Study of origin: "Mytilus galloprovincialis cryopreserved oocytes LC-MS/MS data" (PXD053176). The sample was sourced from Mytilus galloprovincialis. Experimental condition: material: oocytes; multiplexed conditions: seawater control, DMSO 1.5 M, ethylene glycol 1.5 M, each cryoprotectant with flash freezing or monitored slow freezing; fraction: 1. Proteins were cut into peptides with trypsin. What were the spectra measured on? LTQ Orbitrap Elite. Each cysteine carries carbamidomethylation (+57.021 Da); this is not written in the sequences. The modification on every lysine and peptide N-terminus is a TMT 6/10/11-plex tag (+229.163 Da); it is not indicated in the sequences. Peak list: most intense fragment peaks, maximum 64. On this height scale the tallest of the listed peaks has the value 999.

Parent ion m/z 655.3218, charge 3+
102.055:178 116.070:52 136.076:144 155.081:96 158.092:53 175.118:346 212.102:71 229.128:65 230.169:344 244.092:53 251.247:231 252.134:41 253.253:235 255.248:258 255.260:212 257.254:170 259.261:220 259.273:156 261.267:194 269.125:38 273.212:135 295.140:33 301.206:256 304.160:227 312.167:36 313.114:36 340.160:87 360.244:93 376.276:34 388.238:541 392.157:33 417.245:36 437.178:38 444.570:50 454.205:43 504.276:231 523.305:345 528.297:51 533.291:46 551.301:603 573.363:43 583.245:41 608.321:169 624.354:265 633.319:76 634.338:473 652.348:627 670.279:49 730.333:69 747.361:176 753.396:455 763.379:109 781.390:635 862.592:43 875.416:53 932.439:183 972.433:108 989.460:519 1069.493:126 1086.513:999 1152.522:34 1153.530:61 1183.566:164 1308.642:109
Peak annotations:
m/z 175.118: y(1) +R
m/z 304.160: y(2) +E
m/z 417.245: y(3) +L
m/z 504.276: y(4) +S
m/z 633.319: y(5) +E
m/z 747.361: y(6) +N
m/z 875.416: y(7) +Q
m/z 932.439: y(8) +G
m/z 989.460: y(9) +G
m/z 1086.513: y(10) +P
m/z 1183.566: y(11) +P
m/z 301.206: b(1) +A
m/z 388.238: b(2) +S
m/z 551.301: b(3) +Y
m/z 652.348: b(4) +T
m/z 781.390: b(5) +E
m/z 158.092: y(1)-NH3
m/z 730.333: y(6)-NH3
m/z 972.433: y(9)-NH3
m/z 1069.493: y(10)-NH3
m/z 533.291: b(3)-H2O
m/z 634.338: b(4)-H2O
m/z 763.379: b(5)-H2O
m/z 273.212: a(1)
m/z 360.244: a(2)
m/z 523.305: a(3)
m/z 624.354: a(4)
m/z 753.396: a(5)
m/z 155.081: int(PG)
m/z 212.102: int(PGG)
m/z 244.092: int(NE)
m/z 252.134: int(PPG)
m/z 340.160: int(PGGQ)
m/z 454.205: int(PGGQN)
m/z 583.245: int(PGGQNE)
m/z 102.055: Imm-E
m/z 136.076: Imm-Y
m/z 230.169: cleaved tag
Top candidate: ASYTEPPGGQNESLER
Estimated confidence: near certain, 99%
Mods: only the fixed ones
Elemental formula: C80[13C]4H131N22[15N]O31
Monoisotopic mass: 1962.9486 Da
Mass error: -2.6 ppm
Matched intensity: 77%
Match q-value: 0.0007
Protein: Epidermal growth factor receptor kinase substrate 8 (MGAL_10B049922, A0A8B6GM96)
Position in protein: 217-232
Observed mass: 1962.944 Da
Order taken from the database: none